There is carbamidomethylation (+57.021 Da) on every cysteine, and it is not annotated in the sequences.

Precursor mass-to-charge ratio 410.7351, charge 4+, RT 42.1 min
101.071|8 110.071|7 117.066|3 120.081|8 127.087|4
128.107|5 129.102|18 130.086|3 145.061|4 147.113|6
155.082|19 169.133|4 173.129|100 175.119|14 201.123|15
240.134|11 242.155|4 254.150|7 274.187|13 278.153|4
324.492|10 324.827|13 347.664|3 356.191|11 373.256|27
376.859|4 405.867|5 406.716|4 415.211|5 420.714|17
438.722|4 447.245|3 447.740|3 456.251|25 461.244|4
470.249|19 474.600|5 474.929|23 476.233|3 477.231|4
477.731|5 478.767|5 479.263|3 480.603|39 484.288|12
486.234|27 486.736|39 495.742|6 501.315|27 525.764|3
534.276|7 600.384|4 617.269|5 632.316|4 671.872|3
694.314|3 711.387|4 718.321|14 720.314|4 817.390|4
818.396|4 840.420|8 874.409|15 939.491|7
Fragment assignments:
mz,ion
175.119,y1
274.187,y2
373.256,y3
501.315,y4
600.384,y5
671.872,y11²⁺
480.603,y12³⁺
201.123,b2
456.251,b8²⁺
484.288,y4-NH3
447.245,b8-H2O²⁺
447.740,b8-NH3²⁺
173.129,a2
101.071,imm Q
First choice: SIPVRKDDEVQVVR, probability 99%
Mods: none; Elemental formula: C70H122N22O23; Monoisotopic mass: 1638.9053 Da; Precursor mass error: +3.6 ppm; Intensity explained: 42%; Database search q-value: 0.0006; Precursor neutral mass: 1638.911 Da; Order taken from the database: S1-I2, V4-D8
Looks chimeric with: GSIPGVTSDHMK (3+), giving b2 145.061, y1 147.113, y2 278.153, y3 415.211, y5 617.269, y6 718.321, y7 817.390, y8 874.409

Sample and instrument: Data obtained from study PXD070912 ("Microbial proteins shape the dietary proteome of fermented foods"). The sample: material: tempeh; extract: SDS lysate, S-Trap tryptic peptides. The sample was digested using trypsin. Acquisition details: instrument Orbitrap Exploris 480, fragmentation HCD.